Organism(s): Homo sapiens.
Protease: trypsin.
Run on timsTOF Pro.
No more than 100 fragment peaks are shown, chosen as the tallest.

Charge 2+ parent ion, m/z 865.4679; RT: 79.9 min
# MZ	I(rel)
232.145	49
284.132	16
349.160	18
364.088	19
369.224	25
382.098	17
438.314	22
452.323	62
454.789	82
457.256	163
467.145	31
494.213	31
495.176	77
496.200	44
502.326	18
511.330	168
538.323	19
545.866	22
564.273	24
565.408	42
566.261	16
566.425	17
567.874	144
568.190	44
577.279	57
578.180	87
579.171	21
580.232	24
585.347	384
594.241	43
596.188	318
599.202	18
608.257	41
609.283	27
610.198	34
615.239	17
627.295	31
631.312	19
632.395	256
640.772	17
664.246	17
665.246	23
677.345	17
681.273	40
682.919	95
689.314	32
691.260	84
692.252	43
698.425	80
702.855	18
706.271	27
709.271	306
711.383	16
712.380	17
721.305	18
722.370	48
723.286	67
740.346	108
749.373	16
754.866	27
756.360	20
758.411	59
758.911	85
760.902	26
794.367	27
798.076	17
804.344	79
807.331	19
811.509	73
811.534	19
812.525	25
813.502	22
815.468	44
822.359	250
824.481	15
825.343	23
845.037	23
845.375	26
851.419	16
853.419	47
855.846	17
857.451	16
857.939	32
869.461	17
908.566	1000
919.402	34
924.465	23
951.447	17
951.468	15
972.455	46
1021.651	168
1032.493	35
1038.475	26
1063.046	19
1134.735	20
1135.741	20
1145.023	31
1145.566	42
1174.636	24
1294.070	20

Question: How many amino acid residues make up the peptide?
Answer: Length: 15 residues.

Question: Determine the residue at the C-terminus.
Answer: R (arginine).

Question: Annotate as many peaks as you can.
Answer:
232.145,y2+
452.323,int PLIK
454.789,y8++
457.256,y4+
467.145,b4+
495.176,int C(+47.98)TEL
511.330,y9++
567.874,y10++
568.190,a5+
578.180,b5-H2O+
585.347,y5+
596.188,b5+
632.395,y11++
677.345,b12-NH3++
681.273,a6+
682.919,y12++
691.260,b6-H2O+
698.425,y6+
709.271,b6+
758.411,y13++
758.911,y13++ M+1
804.344,b7-H2O+
811.509,y7+
822.359,b7+
908.566,y8+
919.402,b8+
1021.651,y9+
1032.493,b9+
1134.735,y10+
1135.741,y10+ M+1
1145.566,b10+

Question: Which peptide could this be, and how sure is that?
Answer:
- DVC(+47.98)TELLPLIKPQGR - strong, 90%

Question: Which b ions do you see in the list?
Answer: b4, b5, b6, b7, b8, b9 and b10.

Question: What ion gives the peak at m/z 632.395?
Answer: The ion at m/z 632.395 is y11++, corresponding to the last 11 residues (ELLPLIKPQGR), charge 2+.

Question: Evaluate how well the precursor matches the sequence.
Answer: The calculated m/z comes out at 865.4613, for an error of +7.6 ppm.